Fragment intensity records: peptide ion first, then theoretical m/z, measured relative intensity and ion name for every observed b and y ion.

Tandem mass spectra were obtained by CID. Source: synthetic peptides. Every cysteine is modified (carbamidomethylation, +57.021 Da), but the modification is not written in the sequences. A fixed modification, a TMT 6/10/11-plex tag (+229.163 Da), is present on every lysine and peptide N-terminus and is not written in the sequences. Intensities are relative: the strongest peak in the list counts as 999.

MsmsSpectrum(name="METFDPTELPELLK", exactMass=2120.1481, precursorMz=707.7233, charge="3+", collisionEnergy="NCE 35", mz=np.array([245.184,361.211,376.276,414.773,471.315,489.360,490.253,535.837,591.301,602.444,634.887,692.400,731.486,738.369,765.934,828.539,853.396,941.623,950.449,1051.497,1070.666,1171.714,1180.539,1293.623]), intensity=np.array([77,58,884,653,135,672,173,192,250,423,173,346,38,58,19,999,135,154,38,38,211,38,269,442]), ann=["y2^2","b1","y1","y5^2","y6^2","y2","b2","y7^2","b3","y3","y9^2","y10^2","y4","b4","y11^2","y5","b5","y6","b6","b7","y7","y8","b8","b9"])

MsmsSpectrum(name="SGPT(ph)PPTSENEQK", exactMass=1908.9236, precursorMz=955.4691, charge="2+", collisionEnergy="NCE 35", mz=np.array([317.202,374.224,376.276,504.334,629.827,633.377,652.290,720.334,747.420,768.861,797.372,846.396,876.462,1064.542,1161.595,1258.648,1536.714]), intensity=np.array([10,30,30,20,20,10,90,10,40,10,20,10,30,20,10,999,20]), ann=["b1","b2","y1","y2","y9^2","y3","b4","y10^2","y4","y11^2","y12^2","b6","y5","y7","y8","y9","y11"])

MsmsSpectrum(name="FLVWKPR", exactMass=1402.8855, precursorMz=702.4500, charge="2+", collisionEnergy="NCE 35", mz=np.array([272.172,377.239,408.258,457.792,490.323,514.334,566.868,589.391,615.394,629.430,775.470,815.509,914.577,1027.661,1132.728,1229.781]), intensity=np.array([100,999,30,40,699,130,749,649,180,250,150,839,649,669,190,100]), ann=["y2","b1","y4^2","y5^2","b2","y6^2","b5^2","b3","b6^2","y3","b4","y4","y5","y6","b5","b6"])

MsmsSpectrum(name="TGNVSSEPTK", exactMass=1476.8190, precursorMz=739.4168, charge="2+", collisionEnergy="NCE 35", mz=np.array([331.218,376.276,388.239,477.323,502.282,574.376,601.351,688.383,703.419,775.415,790.451,877.483,904.457,976.551,1001.510,1090.594,1102.558,1147.616]), intensity=np.array([60,170,40,30,240,999,240,140,100,120,140,440,719,90,20,50,70,110]), ann=["b1","y1","b2","y2","b3","y3","b4","b5","y4","b6","y5","y6","b7","y7","b8","y8","b9","y9"])

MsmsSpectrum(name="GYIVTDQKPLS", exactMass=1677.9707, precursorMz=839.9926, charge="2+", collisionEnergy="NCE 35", mz=np.array([287.192,316.187,450.255,563.339,662.407,673.445,682.403,696.900,730.929,763.455,787.471,801.503,878.482,916.530,1006.541,1017.578,1116.646,1229.730,1363.799,1392.794]), intensity=np.array([40,10,180,250,210,110,999,30,100,90,330,460,839,80,80,220,190,90,50,20]), ann=["b1","y3","b2","b3","b4","y4","b8^2","y10^2","b9^2","b5","b10^2","y5","b6","y6","b7","y7","y8","y9","b8","y10"])

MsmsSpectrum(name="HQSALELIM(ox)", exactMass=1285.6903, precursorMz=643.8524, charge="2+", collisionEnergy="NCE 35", mz=np.array([279.137,383.724,392.221,448.245,495.288,504.787,521.264,561.329,582.320,634.348,653.357,766.441,895.484,1008.568,1121.652]), intensity=np.array([80,20,40,330,30,999,30,320,10,200,20,70,130,190,120]), ann=["y2","b5^2","y3","b6^2","b2","b7^2","y4","b8^2","b3","y5","b4","b5","b6","b7","b8"])

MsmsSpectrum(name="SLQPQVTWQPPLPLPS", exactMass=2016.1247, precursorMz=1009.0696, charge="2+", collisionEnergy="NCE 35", mz=np.array([413.239,558.345,623.376,720.429,783.456,848.488,882.525,983.572,1034.567,1135.615,1169.652,1297.710,1459.794,1604.900,1815.037]), intensity=np.array([50,40,20,969,10,70,90,30,20,50,110,999,30,110,30]), ann=["y4","b3","y6","y7","b5","y8","b6","b7","y9","y10","b8","b9","y13","b12","b14"])

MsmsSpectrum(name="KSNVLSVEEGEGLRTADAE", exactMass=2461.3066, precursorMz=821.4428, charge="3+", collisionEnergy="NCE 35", mz=np.array([394.755,444.289,500.831,544.347,587.428,593.882,658.403,662.310,722.924,751.435,775.394,788.503,832.416,844.467,887.571,901.009,961.458,979.060,1000.656,1018.480,1029.583,1065.102,1087.688,1122.615,1147.523,1158.134,1186.756,1276.565,1375.634,1462.666,1575.750]), intensity=np.array([400,533,666,832,67,466,799,166,999,300,100,166,333,300,133,233,133,233,200,533,100,200,67,266,333,133,67,300,100,200,67]), ann=["b3^2","b4^2","b5^2","b6^2","b1","b7^2","b8^2","y6","b9^2","b10^2","y7","b3","y8","b12^2","b4","b13^2","y9","b14^2","b5","y10","b15^2","b16^2","b6","b17^2","y11","b18^2","b7","y12","y13","y14","y15"])

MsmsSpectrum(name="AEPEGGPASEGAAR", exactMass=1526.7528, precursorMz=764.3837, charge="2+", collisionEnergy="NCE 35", mz=np.array([246.156,301.207,317.193,374.215,408.204,430.250,501.236,503.257,527.303,549.762,590.289,614.284,656.345,661.326,713.367,758.379,770.388,815.401,867.441,872.422,938.478,1001.465,1025.510,1098.517,1154.553,1211.574,1227.560,1282.611,1353.648]), intensity=np.array([20,245,245,775,20,775,61,122,408,61,143,265,816,122,367,102,224,184,41,856,285,591,163,999,754,734,122,184,428]), ann=["y2","b1","y3","y4","y9^2","b2","y11^2","y5","b3","y12^2","y6","y13^2","b4","y7","b5","y8","b6","y9","b7","y10","b8","y11","b9","y12","b10","b11","y13","b12","b13"])

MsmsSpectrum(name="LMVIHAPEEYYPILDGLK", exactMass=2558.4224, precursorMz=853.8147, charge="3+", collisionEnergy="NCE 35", mz=np.array([331.208,343.254,376.276,412.257,444.292,447.775,474.295,489.360,492.818,496.302,546.381,560.823,573.363,574.350,625.344,655.882,661.408,686.447,706.876,720.403,774.492,784.924,788.408,823.506,833.451,836.934,868.969,887.576,893.476,894.543,937.498,950.018,984.629,994.041,1007.531,1036.042,1043.575,1092.584,1109.095,1120.639,1147.692,1249.681,1310.756,1412.745,1439.798,1575.808,1665.894]), intensity=np.array([20,40,220,70,30,60,30,80,110,20,320,70,60,90,260,30,250,150,450,20,529,30,759,190,340,170,50,90,220,350,40,170,999,20,320,60,20,140,30,20,160,10,50,30,10,70,40]), ann=["y4^2","b1","y1","b5^2","y6^2","b6^2","b2","y2","y7^2","b7^2","y3","b8^2","b3","y8^2","b9^2","y9^2","y4","b4","b10^2","y10^2","y5","y11^2","b11^2","b5","y12^2","b12^2","y13^2","y6","b13^2","b6","y14^2","b14^2","y7","y15^2","b15^2","b16^2","y16^2","b17^2","y17^2","b8","y8","b9","y9","b10","y10","b11","y12"])

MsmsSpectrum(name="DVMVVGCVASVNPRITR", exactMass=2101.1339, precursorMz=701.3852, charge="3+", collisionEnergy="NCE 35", mz=np.array([273.180,321.706,345.197,389.251,444.266,471.778,507.296,545.352,556.830,575.306,636.846,642.405,665.356,674.374,714.891,756.448,764.425,773.443,830.464,855.516,857.453,879.479,913.995,942.548,964.518,990.495,1013.585,1089.563,1160.600]), intensity=np.array([42,83,291,83,166,42,83,83,83,375,83,125,375,999,125,83,250,375,791,42,250,916,83,375,666,208,83,83,42]), ann=["y4^2","y5^2","b1","y3","b2","y8^2","y9^2","y4","y10^2","b3","y11^2","y5","y12^2","b4","y13^2","y6","y14^2","b5","b6","y7","b14^2","y16^2","b15^2","y8","b16^2","b7","y9","b8","b9"])

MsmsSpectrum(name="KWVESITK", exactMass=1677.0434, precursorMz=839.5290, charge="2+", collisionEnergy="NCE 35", mz=np.array([376.276,477.323,501.313,544.829,546.319,587.428,590.407,601.371,651.895,677.440,773.507,806.482,872.576,905.551,1001.618,1088.651,1091.630,1201.734,1302.782]), intensity=np.array([410,529,70,110,20,999,170,70,90,989,450,480,390,390,749,270,939,300,350]), ann=["y1","y2","b4^2","b5^2","y7^2","b1","y3","b6^2","b7^2","y4","b2","y5","b3","y6","b4","b5","y7","b6","b7"])